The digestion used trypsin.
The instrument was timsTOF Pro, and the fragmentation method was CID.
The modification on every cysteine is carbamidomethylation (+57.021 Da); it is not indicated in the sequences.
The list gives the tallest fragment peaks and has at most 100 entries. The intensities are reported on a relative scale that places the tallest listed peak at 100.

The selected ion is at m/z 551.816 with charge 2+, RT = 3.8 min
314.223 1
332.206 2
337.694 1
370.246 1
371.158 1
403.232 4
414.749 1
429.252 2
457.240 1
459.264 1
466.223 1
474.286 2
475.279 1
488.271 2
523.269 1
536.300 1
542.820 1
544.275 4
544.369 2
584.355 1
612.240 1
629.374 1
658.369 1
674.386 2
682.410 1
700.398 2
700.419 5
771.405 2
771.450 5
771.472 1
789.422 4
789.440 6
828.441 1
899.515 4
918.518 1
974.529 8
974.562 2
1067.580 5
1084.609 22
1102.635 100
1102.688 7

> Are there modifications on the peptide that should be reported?
Negative.

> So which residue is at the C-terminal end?
Residue: lysine (K).

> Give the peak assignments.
{"y4": 403.232, "y7": 674.386, "y7(2+)": 337.694, "y8": 789.422, "y9(2+)": 459.264, "y10": 974.529, "b3": 314.223, "b4": 429.252, "b6": 629.374, "b7": 700.398, "b8": 771.450, "b9": 899.515, "y5-NH3": 457.240, "y8-H2O": 771.405, "b7-H2O": 682.410, "precursor-H2O(2+)": 542.820, "precursor": 1102.635}

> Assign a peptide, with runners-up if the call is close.
KGKDSLAAQGK 99%

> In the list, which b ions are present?
b3, b4, b6, b7, b8 and b9.

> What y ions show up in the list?
y4, y7, y8, y9 and y10.

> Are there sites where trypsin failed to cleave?
Cleavage was missed after K1 and K3, for a total of 2.

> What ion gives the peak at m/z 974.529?
That peak, m/z 974.529, is y10: the last 10 residues (GKDSLAAQGK), charge 1+.